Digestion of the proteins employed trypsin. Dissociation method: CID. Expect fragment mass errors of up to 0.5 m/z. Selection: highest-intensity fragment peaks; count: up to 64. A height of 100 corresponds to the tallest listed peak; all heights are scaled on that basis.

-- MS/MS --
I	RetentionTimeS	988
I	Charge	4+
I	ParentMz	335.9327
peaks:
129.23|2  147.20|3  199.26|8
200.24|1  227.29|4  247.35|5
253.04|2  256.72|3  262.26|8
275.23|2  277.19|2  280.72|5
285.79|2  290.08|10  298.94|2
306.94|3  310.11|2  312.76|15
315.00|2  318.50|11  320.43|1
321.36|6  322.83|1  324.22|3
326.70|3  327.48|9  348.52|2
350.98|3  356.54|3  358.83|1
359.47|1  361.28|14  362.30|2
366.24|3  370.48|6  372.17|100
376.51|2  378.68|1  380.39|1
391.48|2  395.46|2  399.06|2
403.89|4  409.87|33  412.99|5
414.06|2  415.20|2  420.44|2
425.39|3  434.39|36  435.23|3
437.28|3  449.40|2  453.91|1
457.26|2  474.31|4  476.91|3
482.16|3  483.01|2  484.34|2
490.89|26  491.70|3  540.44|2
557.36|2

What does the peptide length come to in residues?
Residues: 11.

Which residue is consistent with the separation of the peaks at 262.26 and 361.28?
Gap 99.02: valine (V), residue mass 99.07.

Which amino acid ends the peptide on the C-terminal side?
K = lysine.

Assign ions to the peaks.
147.20	y1 +K
262.26	y2 +D
361.28	y3 +V
474.31	y4 +L
312.76	b5 2+
434.39	b7 2+ +DQ
290.08	b7 3+
490.89	b8 2+ +L
362.30	y3 M+1

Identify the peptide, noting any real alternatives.
HHVIHDQLVDK (prob. 99%)

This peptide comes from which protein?
2-oxoglutarate dehydrogenase, mitochondrial (A0A8W8HM48), residues 654 to 664; number of other genes with the same peptide: 4.

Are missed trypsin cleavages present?
Zero missed sites.

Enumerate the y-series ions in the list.
y1, y2, y3 and y4.